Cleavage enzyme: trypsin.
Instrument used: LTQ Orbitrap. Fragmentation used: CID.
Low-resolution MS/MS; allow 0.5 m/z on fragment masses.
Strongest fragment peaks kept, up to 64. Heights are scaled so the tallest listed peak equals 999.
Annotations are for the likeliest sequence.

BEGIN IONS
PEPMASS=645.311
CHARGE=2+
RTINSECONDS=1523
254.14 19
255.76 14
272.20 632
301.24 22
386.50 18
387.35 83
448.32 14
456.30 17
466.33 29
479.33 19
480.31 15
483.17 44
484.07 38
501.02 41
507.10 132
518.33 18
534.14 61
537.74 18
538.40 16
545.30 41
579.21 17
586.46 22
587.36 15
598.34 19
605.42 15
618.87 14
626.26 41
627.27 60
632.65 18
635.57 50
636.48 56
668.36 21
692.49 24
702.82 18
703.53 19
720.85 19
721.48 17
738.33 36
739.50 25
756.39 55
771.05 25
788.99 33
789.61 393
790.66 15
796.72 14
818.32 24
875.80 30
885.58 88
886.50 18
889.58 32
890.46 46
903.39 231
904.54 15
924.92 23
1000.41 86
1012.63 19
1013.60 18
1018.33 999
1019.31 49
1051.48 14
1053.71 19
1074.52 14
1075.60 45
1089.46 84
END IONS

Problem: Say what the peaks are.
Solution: 272.20: y2 +PR | 534.14: y4 +FD | 692.49: y6 +SA | 789.61: y7 +P | 1089.46: y10 +GEN | 545.30: y10++ | 501.02: b5 | 756.39: b8 +PSA | 1018.33: b10 +FD | 483.17: b5-H2O | 668.36: b7-NH3 | 738.33: b8-H2O | 1000.41: b10-H2O | 387.35: y3 or b4 | 885.58: b9-H2O or y8-H2O | 903.39: y8 or b9 | 636.48: prec-H2O++ | 790.66: y7 M+1 | 1019.31: b10 M+1

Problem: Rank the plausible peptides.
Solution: SLGENPSAFDPR
Probability correct: 0.99
Alternatives: none

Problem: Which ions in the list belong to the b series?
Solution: b5, b8 and b10.